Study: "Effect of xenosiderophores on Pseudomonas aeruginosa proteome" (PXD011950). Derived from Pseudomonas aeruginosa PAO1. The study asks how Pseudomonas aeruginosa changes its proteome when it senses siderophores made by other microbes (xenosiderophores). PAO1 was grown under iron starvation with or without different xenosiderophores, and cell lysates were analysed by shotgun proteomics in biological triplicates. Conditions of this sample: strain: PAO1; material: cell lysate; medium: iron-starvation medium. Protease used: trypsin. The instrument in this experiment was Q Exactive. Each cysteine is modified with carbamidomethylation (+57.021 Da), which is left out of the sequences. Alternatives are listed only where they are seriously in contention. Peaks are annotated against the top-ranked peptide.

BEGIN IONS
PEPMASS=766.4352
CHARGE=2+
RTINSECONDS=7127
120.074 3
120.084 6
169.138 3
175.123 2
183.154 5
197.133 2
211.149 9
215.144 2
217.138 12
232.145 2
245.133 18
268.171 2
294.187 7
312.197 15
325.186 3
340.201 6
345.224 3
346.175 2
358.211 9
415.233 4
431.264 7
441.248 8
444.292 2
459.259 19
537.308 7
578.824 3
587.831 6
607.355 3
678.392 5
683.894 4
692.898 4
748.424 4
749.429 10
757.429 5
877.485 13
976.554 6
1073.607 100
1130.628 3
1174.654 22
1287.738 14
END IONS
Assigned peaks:
- 1073.607: y_10
- 1174.654: y_11
- 459.259: b_4
- 1287.738: y_12
- 877.485: y_8
- 749.429: y_7
- 358.211: b_3
- 441.248: b_4-H2O
- 431.264: a_4
- 537.308: y_10++
- 587.831: y_11++
- 340.201: b_3-H2O
- 976.554: y_9
- 678.392: y_6
- 757.429: precursor-H2O++
- 692.898: y_13++
- 683.894: y_13-H2O++
- 607.355: y_5
- 325.186: internal PVQ
- 578.824: y_11-H2O++
- 345.224: y_3
- 444.292: y_4
Assignment: FPLTPVQAAYVLGR
How sure: very strong, 99%
Alternative assignments: nothing close
PTMs: none
Chemical formula: C73H114N18O18
Calculated monoisotopic mass: 1530.8558 Da
Error: -0.0 ppm
Share of listed intensity explained: 72%
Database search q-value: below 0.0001
Organism: Pseudomonas aeruginosa
Observed mass: 1530.856 Da